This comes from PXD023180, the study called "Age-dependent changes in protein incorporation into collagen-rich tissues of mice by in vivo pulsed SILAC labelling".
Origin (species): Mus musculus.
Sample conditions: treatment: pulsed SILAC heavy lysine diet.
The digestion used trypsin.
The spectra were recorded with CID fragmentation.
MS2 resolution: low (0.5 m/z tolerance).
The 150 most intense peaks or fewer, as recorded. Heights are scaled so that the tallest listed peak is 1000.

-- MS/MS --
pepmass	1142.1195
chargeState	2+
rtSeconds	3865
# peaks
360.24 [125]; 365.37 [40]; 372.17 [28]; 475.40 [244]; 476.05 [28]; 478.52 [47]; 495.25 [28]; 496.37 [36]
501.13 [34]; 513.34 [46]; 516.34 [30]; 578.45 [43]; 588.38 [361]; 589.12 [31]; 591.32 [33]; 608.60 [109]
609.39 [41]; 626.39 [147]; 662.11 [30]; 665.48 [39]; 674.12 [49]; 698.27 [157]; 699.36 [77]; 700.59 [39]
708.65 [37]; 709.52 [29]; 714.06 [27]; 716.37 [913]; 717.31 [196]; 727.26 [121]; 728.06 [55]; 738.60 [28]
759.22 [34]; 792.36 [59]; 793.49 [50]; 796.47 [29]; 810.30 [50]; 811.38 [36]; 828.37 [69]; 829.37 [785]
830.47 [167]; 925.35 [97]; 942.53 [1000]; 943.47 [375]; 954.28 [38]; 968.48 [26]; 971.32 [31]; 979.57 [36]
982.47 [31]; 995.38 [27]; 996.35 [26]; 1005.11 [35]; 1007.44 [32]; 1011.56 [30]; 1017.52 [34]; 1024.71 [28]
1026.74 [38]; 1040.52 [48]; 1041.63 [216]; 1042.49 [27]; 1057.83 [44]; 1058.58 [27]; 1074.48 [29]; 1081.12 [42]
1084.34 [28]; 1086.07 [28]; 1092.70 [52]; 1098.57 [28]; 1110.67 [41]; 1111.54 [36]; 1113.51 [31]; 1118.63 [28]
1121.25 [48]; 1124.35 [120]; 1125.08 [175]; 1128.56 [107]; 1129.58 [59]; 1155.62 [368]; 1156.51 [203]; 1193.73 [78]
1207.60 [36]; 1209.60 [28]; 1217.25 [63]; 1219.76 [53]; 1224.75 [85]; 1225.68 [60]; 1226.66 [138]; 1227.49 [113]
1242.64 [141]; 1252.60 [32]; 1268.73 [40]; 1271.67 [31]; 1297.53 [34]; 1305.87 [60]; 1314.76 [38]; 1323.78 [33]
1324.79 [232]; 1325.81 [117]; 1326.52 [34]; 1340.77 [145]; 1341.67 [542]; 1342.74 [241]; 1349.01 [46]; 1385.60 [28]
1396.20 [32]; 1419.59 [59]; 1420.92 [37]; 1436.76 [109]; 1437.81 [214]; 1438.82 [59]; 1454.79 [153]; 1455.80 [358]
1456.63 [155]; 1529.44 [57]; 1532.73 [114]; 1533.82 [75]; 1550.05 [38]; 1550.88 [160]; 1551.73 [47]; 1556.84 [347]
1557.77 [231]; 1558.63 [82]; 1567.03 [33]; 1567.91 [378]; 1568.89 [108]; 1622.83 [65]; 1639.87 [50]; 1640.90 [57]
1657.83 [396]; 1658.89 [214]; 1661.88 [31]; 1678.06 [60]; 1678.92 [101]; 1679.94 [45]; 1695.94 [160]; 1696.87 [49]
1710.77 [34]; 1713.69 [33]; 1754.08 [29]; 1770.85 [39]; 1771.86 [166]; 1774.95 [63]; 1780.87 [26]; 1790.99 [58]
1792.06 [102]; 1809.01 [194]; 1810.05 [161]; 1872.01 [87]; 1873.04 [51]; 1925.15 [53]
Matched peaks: 360.24 -> y3, 475.40 -> y4, 588.38 -> y5, 716.37 -> y6, 829.37 -> y7, 942.53 -> y8, 1041.63 -> y9, 1155.62 -> y10, 1226.66 -> y11, 1340.77 -> y12, 1455.80 -> y13, 1556.84 -> y14, 1657.83 -> y15, 1770.85 -> y16, 1872.01 -> y17, 513.34 -> b5, 626.39 -> b6, 1128.56 -> b11, 1242.64 -> b12, 1341.67 -> b13, 1454.79 -> b14, 1567.91 -> b15, 1695.94 -> b16, 1809.01 -> b17, 698.27 -> y6-H2O, 1639.87 -> y15-H2O, 1640.90 -> y15-NH3, 495.25 -> b5-H2O, 496.37 -> b5-NH3, 1040.52 -> b10-NH3, 1110.67 -> b11-H2O, 1436.76 -> b14-H2O, 1550.88 -> b15-NH3, 1678.92 -> b16-NH3, 1790.99 -> b17-H2O, 1792.06 -> b17-NH3, 1437.81 -> b14-NH3 or y13-H2O, 717.31 -> y6+i, 830.47 -> y7+i, 1042.49 -> y9+i, 1129.58 -> b11+i, 1156.51 -> y10+i, 1227.49 -> y11+i, 1342.74 -> b13+i, 1456.63 -> y13+i, 1551.73 -> b15-NH3+i, 1557.77 -> y14+i, 1568.89 -> b15+i, 1658.89 -> y15+i, 1679.94 -> b16-NH3+i, 1696.87 -> b16+i, 1810.05 -> b17+i, 1873.04 -> y17+i
Peptide matches:
- GQILTLTTDNANVLLQIDNAR - 0.99
Mods: none
Molecular formula: C97H167N29O34
Calculated mass: 2282.2230 Da
Precursor mass error: +0.6 ppm
Protein match: Keratin, type I cytoskeletal 10 (Krt10, P02535)
Location: 206-226
Taxon: Mus musculus
Measured neutral mass: 2282.224 Da
Residues whose order the peaks leave open: G1-L4, N19-R21